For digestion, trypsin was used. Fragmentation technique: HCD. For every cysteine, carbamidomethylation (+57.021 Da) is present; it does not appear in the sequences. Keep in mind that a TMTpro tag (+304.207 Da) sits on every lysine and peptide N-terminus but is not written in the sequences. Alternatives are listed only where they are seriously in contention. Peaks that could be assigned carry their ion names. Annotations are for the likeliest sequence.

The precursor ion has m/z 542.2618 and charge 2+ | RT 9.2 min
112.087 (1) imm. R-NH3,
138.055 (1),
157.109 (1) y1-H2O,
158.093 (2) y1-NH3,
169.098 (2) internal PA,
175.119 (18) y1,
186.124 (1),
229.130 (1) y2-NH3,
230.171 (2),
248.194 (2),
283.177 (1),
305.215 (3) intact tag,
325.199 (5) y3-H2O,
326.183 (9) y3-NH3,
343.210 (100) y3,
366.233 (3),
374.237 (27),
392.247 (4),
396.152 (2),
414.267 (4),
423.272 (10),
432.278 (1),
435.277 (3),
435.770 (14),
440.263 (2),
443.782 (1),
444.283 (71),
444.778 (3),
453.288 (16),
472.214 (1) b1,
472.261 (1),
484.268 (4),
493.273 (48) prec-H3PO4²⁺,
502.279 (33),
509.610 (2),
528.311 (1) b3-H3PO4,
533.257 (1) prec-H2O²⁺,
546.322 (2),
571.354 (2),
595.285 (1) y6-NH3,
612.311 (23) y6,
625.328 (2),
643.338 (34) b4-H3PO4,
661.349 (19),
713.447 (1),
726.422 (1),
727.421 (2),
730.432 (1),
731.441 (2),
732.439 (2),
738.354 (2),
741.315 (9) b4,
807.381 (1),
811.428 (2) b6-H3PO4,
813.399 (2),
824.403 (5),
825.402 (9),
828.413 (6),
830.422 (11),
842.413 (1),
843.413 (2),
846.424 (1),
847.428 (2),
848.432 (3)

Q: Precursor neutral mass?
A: Using (m/z − 1.00728) × 2, the mass is 1082.509 Da.

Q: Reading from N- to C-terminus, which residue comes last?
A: Arginine (R).

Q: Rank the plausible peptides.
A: {"S[Phospho]PGDPAR": "probable, 95%"}

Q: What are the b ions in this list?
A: b1 and b4.

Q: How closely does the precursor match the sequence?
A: The m/z calculates to 542.2614, so the error is +0.8 ppm.